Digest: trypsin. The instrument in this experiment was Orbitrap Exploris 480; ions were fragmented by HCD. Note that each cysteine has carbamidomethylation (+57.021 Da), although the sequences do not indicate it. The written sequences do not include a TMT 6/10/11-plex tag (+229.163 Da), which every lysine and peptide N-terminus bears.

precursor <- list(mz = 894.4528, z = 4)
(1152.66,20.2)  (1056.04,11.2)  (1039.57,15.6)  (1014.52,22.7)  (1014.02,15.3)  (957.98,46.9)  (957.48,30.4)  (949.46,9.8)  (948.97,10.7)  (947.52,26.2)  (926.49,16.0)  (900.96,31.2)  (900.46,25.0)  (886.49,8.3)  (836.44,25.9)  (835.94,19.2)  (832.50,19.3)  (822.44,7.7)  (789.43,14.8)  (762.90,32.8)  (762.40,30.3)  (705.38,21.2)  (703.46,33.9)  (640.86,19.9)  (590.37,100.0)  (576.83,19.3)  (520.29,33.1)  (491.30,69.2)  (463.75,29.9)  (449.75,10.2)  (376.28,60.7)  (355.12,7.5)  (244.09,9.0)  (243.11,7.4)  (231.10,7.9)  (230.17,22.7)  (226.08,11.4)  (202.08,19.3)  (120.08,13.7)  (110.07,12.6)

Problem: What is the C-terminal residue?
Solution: Residue: lysine (K).

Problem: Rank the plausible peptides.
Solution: TSNLGSHLIQENFENLTEENQDEIVDK - high

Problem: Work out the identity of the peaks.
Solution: 376.28 = y1 +K | 491.30 = y2 +D | 590.37 = y3 +V | 703.46 = y4 +I | 832.50 = y5 +E | 947.52 = y6 +D | 789.43 = b6 | 926.49 = b7 +H | 463.75 = b7 2+ | 1039.57 = b8 +L | 520.29 = b8 2+ | 1152.66 = b9 +I | 576.83 = b9 2+ | 640.86 = b10 2+ +Q | 705.38 = b11 2+ +E | 762.40 = b12 2+ +N | 835.94 = b13 2+ +F | 900.46 = b14 2+ +E | 957.48 = b15 2+ +N | 1014.02 = b16 2+ +L | 948.97 = b15-NH3 2+ | 1056.04 = b17-NH3 2+ | 226.08 = int(EN-H2O) | 231.10 = int(TE) | 243.11 = int(NQ) | 244.09 = int(EN) | 110.07 = imm H | 120.08 = imm F | 230.17 = whole tag | 762.90 = b12 2+ isotope | 836.44 = b13 2+ isotope | 900.96 = b14 2+ isotope | 957.98 = b15 2+ isotope | 1014.52 = b16 2+ isotope

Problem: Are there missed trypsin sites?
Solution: No missed cleavages.

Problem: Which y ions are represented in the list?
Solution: y1, y2, y3, y4, y5 and y6.

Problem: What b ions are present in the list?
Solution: b6, b7, b8, b9, b10, b11, b12, b13, b14, b15 and b16.